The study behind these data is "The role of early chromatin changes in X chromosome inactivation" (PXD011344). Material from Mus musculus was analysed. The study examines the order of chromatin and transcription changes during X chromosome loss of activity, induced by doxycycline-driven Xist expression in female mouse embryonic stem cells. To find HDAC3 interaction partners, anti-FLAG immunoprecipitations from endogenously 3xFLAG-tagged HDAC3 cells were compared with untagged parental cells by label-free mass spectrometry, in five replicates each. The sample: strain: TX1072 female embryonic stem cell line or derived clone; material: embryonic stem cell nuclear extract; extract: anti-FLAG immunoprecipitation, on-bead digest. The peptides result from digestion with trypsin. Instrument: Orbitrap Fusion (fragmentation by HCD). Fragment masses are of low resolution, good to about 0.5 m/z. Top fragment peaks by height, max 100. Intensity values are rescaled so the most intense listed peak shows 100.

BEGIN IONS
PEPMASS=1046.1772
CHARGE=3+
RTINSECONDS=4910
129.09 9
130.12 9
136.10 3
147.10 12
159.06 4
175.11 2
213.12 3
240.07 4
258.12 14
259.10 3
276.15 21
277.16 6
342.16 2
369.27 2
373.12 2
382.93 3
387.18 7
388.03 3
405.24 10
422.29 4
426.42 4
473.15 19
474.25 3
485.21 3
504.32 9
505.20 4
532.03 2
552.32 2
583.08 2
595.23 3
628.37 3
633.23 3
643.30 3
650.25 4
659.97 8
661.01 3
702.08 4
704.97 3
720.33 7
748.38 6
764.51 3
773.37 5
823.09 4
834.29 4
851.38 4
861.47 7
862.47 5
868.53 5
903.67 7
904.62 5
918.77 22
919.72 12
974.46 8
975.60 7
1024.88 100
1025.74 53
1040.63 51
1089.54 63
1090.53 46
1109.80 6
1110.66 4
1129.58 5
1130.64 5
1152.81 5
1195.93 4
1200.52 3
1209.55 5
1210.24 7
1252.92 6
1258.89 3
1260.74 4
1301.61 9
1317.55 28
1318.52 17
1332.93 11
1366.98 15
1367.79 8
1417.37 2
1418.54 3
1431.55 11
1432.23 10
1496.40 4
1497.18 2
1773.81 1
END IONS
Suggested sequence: RGSGDTSSLIDPDTSLSELRESLSEVEEK, very high
PTMs: none
Precursor error: +1.4 ppm
Share of listed intensity explained: 57%
Cleavages seen: 13 of 28
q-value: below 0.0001
Protein match: Leucine-rich repeat flightless-interacting protein 2 (Lrrfip2, Q91WK0)
Species: Mus musculus
What each peak is: a1 or y1-H2O (129.09), y1 (147.10), y2-H2O (258.12), y2 (276.15), y3-H2O (387.18), y3 (405.24), b5 (473.15), b5 isotope (474.25), y4 (504.32), y4 isotope (505.20), y5 (633.23), b7-H2O (643.30), y11 2+ (659.97), y6 (720.33), b8 (748.38), b9 (861.47), y16 2+ (918.77), b10 (974.46), y18 2+ (1024.88), b11 (1089.54), b11 isotope (1090.53), y20-H2O 2+ (1129.58), b13 (1301.61), b25 2+ (1317.55), y24 2+ (1332.93), b26 2+ (1366.98), b27 2+ (1431.55)